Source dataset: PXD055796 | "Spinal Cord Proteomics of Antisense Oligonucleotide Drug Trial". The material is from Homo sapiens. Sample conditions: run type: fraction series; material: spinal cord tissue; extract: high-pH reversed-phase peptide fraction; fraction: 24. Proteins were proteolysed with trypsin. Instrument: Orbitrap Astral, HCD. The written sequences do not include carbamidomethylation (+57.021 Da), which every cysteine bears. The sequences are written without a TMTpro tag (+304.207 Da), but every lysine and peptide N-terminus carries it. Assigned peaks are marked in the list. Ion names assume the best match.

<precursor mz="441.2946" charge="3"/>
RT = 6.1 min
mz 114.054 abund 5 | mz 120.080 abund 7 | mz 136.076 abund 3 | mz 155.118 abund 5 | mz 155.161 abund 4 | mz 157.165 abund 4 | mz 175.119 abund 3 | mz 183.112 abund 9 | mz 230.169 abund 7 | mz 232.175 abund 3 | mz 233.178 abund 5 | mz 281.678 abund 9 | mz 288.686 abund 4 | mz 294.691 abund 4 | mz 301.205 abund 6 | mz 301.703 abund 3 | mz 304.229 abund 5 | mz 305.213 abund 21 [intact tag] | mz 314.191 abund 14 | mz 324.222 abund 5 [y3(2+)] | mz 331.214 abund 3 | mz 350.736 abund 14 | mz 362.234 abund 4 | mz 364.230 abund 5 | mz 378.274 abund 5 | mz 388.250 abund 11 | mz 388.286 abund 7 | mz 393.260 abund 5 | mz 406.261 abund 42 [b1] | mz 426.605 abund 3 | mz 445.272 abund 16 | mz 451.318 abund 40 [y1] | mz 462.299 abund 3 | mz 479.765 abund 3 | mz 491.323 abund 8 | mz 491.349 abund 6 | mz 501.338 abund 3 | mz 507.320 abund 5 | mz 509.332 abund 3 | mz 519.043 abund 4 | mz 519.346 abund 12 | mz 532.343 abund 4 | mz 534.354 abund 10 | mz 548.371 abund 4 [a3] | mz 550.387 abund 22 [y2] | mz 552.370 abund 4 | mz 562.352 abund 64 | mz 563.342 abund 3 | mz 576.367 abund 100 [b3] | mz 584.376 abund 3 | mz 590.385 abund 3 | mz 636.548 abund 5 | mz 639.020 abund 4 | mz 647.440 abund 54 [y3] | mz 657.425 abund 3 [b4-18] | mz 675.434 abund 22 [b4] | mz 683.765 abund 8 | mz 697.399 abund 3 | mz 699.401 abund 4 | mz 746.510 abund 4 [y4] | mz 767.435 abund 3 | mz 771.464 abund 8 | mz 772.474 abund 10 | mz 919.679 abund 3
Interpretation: TVAVPVK
P(correct): 0.95
Elemental formula: C49[13C]14H110N10[15N]4O15 | Calculated mass: 1320.8626 Da | Precursor error: -0.5 ppm | Matched intensity: 47% | Bond coverage: 5 of 6 | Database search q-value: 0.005 | Order not fixed by the main ion series: V2-A3